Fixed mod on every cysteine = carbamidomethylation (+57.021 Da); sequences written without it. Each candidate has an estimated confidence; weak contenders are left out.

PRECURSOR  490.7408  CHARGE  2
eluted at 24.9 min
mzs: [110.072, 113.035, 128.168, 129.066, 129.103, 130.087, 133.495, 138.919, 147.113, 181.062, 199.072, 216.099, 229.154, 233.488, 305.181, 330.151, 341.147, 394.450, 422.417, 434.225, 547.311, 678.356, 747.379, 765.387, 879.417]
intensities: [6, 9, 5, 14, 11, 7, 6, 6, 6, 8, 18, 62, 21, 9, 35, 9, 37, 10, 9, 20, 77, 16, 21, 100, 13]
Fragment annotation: 147.113 -> y(1) +K, 305.181 -> y(3) +GT, 434.225 -> y(4) +E, 547.311 -> y(5) +L, 678.356 -> y(6) +M, 765.387 -> y(7) +S, 879.417 -> y(8) +N, 216.099 -> b(2) +TN, 129.103 -> y(1)-H2O, 130.087 -> y(1)-NH3, 747.379 -> y(7)-H2O, 199.072 -> b(2)-NH3
Candidate peptides: {"TNSMLEGTK": "99%"}
Calculated mass: 979.4644 Da; Error: +2.6 ppm; Intensity explained: 72%; Source protein: Tyrosine-protein phosphatase non-receptor type 14 (PTPN14, Q15678); Location: 1103-1111; Taxon: Homo sapiens; Order taken from the database: G7-T8

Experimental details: Sample source (organism): Homo sapiens. Peptide fragmentation: HCD.